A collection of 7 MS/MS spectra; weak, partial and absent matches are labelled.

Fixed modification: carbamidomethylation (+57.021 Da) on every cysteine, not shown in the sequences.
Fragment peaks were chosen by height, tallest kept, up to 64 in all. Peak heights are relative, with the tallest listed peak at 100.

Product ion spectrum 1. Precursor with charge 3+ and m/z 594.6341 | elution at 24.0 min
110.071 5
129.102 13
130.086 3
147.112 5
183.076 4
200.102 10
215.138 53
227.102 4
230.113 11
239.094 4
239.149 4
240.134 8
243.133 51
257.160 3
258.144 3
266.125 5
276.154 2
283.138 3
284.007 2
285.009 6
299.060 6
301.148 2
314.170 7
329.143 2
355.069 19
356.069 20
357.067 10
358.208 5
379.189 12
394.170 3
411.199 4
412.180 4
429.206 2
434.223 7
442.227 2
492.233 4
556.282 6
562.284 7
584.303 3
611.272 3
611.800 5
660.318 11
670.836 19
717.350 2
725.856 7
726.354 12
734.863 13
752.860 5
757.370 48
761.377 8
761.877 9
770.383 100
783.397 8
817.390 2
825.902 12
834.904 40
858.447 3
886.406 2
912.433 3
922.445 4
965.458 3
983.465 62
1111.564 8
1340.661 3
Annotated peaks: 147.11: y1; 276.15: y2; 434.22: y4; 660.32: y6; 757.37: y7; 379.19: y7^2+; 886.41: y8; 983.47: y9; 492.23: y9^2+; 1111.56: y10; 556.28: y10^2+; 1340.66: y12; 670.84: y12^2+; 734.86: y13^2+; 770.38: y14^2+; 834.90: y15^2+; 243.13: b2; 314.17: b3; 442.23: b4; 129.10: y1-18; 130.09: y1-17; 258.14: y2-18; 965.46: y9-18; 611.80: y11-17^2+; 725.86: y13-18^2+; 726.35: y13-17^2+; 761.38: y14-18^2+; 761.88: y14-17^2+; 825.90: y15-18^2+; 215.14: a2; 200.10: internal AQ; 227.10: internal PE; 230.11: internal QT; 257.16: internal QK; 283.14: internal AQT-18; 301.15: internal AQT; 329.14: internal EAQ; 358.21: internal TQK; 429.21: internal AQTQ
Top hit: IEAQTQKPEPPESAEK
P(correct): 99%
Error: -2.2 ppm
Residues the ladder does not order: T5-Q6, P11-E12, S13-A14

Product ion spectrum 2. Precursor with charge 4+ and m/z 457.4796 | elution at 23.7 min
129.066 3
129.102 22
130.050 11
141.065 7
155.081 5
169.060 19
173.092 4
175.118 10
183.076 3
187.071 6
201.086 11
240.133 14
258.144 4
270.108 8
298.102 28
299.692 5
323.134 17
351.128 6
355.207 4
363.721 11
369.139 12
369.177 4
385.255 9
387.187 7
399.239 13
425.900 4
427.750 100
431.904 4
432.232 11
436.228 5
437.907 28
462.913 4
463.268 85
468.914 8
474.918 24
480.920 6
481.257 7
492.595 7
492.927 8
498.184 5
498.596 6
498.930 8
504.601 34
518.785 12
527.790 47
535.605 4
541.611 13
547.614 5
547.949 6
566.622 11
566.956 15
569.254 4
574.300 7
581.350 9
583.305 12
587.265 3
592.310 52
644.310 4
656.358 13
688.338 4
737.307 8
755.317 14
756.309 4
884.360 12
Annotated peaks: 175.12: y1; 385.26: y3; 299.69: y5^2+; 363.72: y6^2+; 399.24: y7^2+; 427.75: y8^2+; 463.27: y9^2+; 527.79: y10^2+; 592.31: y11^2+; 656.36: y12^2+; 437.91: y12^3+; 480.92: y13^3+; 504.60: y14^3+; 547.61: y15^3+; 566.62: y16^3+; 187.07: b2; 581.35: y5-17; 355.21: y6-17^2+; 518.79: y10-18^2+; 583.31: y11-18^2+; 169.06: b2-18; 298.10: b3-18; 369.14: b4-18; 498.18: b5-18; 755.32: b7-18; 756.31: b7-17; 884.36: b8-18; 129.07: internal AG; 173.09: internal EA-28; 183.08: internal EA-18; 201.09: internal EA; 240.13: internal EK-18; 258.14: internal EK; 369.18: internal EKE-18; 387.19: internal EKE; 481.26: y13^3+ isotope; 547.95: y15^3+ isotope; 566.96: y16^3+ isotope
Top hit: EGEAEKEEAGAQGRPLR
P(correct): 99%
Error: -1.4 ppm
Residues the ladder does not order: G13-R14, P15-L16

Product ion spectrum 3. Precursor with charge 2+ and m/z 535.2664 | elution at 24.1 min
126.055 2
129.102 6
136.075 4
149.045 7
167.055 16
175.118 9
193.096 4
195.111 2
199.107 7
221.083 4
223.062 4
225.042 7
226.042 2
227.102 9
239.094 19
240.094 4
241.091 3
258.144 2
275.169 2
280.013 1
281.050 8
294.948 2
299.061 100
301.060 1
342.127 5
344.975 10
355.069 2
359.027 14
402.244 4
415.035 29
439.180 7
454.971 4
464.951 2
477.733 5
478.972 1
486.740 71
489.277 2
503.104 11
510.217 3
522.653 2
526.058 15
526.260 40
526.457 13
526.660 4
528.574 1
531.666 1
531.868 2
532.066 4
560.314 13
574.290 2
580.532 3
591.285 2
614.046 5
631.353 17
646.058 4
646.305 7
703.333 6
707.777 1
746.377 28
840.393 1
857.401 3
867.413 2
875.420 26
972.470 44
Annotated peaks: 175.12: y1; 402.24: y4; 560.31: y6; 631.35: y7; 746.38: y8; 875.42: y9; 972.47: y10; 486.74: y10^2+; 195.11: b2; 439.18: b4; 510.22: b5; 857.40: y9-18; 477.73: y10-18^2+; 526.26: p-18^2+; 199.11: internal PE-28; 227.10: internal PE; 342.13: internal PED
Top hit: PPEDAGTGGLR
P(correct): 99%
Error: -1.6 ppm
Residues the ladder does not order: G6-T7, G8-L10

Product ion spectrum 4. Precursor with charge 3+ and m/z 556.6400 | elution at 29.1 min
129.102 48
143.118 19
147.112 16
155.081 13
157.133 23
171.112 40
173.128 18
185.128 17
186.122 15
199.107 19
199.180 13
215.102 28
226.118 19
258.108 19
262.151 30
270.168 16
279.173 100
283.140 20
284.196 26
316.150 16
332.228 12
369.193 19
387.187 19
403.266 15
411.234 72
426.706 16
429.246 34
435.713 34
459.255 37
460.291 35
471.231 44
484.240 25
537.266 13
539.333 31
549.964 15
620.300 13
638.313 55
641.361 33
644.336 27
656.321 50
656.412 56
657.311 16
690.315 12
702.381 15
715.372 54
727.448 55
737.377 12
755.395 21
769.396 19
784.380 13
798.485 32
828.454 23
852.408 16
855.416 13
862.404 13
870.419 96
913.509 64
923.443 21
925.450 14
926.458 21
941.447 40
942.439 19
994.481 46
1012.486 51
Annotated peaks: 147.11: y1; 332.23: y3; 403.27: y4; 460.29: y5; 279.17: y6^2+; 656.41: y7; 727.45: y8; 798.49: y9; 913.51: y10; 641.36: y14^2+; 199.11: b2; 387.19: b4; 484.24: b5; 656.32: b7; 755.40: b8; 870.42: b9; 941.45: b10; 1012.49: b11; 129.10: y1-18; 537.27: b6-18; 638.31: b7-18; 737.38: b8-18; 852.41: b9-18; 923.44: b10-18; 994.48: b11-18; 171.11: a2; 155.08: internal PG; 186.12: internal GK; 215.10: internal VD; 226.12: internal PGA; 258.11: internal DAA; 283.14: internal PGAG; 316.15: internal TVD; 411.23: internal PGAGK
Top hit: TPTSPATVDAAVPGAGKK
P(correct): 80%
Competing matches: PTTSPATVDAAVPGAGKK (confidence 10%)

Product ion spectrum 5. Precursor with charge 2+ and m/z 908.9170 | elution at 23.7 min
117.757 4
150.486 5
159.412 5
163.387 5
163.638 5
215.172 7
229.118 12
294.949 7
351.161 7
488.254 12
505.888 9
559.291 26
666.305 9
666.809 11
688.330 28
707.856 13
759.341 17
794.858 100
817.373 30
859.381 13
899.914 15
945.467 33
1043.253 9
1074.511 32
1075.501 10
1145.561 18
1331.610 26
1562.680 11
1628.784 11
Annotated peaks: 488.25: y5; 559.29: y6; 688.33: y7; 817.37: y8; 945.47: y9; 1074.51: y10; 1331.61: y13; 666.31: y13^2+; 759.34: y15^2+; 794.86: y16^2+; 859.38: y17^2+; 229.12: b2; 899.91: p-18^2+; 666.81: y13^2+ isotope
Top hit: VEAGEGEAEKEEAGAQGR
P(correct): 99%
Error: -2.2 ppm
Residues the ladder does not order: G4-E5, G6-A8, G14-R18

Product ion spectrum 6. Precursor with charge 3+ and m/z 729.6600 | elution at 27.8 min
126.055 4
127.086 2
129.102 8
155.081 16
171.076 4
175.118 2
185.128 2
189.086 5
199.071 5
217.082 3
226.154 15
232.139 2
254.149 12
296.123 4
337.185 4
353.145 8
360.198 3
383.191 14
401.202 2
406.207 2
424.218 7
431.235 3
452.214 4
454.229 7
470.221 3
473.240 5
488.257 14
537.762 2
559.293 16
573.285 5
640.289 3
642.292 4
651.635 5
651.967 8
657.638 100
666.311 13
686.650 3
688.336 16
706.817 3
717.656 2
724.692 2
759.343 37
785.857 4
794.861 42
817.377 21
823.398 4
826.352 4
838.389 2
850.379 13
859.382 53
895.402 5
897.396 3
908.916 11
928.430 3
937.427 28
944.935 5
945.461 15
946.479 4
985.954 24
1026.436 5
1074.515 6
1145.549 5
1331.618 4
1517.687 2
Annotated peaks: 175.12: y1; 232.14: y2; 360.20: y3; 431.24: y4; 488.26: y5; 559.29: y6; 688.34: y7; 817.38: y8; 473.24: y9^2+; 1074.52: y10; 537.76: y10^2+; 1145.55: y11; 573.29: y11^2+; 1331.62: y13; 666.31: y13^2+; 1517.69: y15; 759.34: y15^2+; 794.86: y16^2+; 859.38: y17^2+; 908.92: y18^2+; 937.43: y19^2+; 985.95: y20^2+; 657.64: y20^3+; 686.65: y21^3+; 217.08: b2; 470.22: b5; 785.86: y16-18^2+; 199.07: b2-18; 296.12: b3-18; 353.15: b4-18; 452.21: b5-18; 189.09: a2; 127.09: internal PG-28; 155.08: internal PG; 254.15: internal PGV; 383.19: internal PGVE; 454.23: internal PGVEA
Top hit: ESPGVEAGEGEAEKEEAGAQGR
P(correct): 99%
Error: -6.5 ppm
Residues the ladder does not order: G8-E9, G10-E11

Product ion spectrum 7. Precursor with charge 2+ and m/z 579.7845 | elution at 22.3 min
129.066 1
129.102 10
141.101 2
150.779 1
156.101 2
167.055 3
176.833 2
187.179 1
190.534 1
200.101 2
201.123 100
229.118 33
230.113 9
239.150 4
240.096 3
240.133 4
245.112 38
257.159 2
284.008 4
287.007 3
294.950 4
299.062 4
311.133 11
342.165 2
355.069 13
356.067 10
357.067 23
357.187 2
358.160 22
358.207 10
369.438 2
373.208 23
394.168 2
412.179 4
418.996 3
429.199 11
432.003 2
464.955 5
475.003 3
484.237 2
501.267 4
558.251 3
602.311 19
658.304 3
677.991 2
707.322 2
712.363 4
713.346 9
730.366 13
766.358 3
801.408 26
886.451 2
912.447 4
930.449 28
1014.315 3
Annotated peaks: 245.11: y2; 373.21: y3; 501.27: y4; 602.31: y5; 730.37: y6; 801.41: y7; 930.45: y8; 229.12: b2; 358.16: b3; 429.20: b4; 658.30: b6; 484.24: y4-17; 712.36: y6-18; 713.35: y6-17; 912.45: y8-18; 201.12: a2; 200.10: internal AQ; 230.11: internal QT; 257.16: internal QK; 358.21: internal TQK
Top hit: DIEAQTQKPE
P(correct): 99%
Error: -1.7 ppm
Residues the ladder does not order: D1-I2, P9-E10

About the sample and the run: Origin (species): Homo sapiens. Frag. method: HCD.